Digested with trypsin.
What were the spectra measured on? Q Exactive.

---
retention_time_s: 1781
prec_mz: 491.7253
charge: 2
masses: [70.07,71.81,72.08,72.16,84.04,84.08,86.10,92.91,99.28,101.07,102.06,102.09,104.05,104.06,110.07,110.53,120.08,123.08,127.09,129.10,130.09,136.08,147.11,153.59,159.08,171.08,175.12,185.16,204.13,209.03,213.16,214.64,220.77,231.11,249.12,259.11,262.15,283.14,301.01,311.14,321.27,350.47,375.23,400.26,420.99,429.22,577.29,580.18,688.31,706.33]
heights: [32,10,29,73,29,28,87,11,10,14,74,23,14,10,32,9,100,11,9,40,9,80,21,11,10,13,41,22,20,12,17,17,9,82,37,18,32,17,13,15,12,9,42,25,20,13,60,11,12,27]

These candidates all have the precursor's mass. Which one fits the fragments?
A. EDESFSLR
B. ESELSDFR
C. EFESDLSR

Answer: C, EFESDLSR. Ion types: b and y; matched: 2 for A, 1 for B and 5 for C.

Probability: 99%
Fragment ions: 84.04 [imm E-H2O] | 86.10 [imm L/I] | 102.06 [a1] | 120.08 [imm F] | 175.12 [y1] | 249.12 [a2] | 259.11 [b2-H2O] | 262.15 [y2] | 375.23 [y3] | 577.29 [y5] | 706.33 [y6]